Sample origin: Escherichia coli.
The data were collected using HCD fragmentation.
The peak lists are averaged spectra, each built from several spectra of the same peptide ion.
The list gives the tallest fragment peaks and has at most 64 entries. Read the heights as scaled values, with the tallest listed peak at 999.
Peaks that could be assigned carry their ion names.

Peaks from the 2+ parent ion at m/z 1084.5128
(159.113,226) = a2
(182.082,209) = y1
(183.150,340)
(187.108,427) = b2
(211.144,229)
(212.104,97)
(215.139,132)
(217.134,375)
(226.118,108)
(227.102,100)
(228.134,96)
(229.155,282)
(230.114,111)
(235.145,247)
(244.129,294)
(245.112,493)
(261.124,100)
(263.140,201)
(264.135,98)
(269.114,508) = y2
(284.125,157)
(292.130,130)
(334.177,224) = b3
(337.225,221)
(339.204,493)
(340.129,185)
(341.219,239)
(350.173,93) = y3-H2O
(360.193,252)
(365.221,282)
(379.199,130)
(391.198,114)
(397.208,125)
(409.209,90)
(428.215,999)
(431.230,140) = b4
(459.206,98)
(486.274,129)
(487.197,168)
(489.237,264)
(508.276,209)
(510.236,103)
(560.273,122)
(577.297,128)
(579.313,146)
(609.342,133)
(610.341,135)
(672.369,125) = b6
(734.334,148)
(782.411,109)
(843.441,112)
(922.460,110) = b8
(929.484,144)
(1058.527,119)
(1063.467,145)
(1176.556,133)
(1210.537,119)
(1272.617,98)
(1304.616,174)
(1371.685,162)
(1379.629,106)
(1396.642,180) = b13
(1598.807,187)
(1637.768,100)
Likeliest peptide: SVFPIQSYSGNSELQYVSY - 99%
Modifications: none | Chemical formula: C99H142N22O33 | Intensity explained: 18% | Protein: DNA-directed RNA polymerase subunit beta (rpoB, P0A8V2) | Order not fixed by the main ion series: S1-V2, I5-Q6, S7-Y8, S9-E13, L14-V17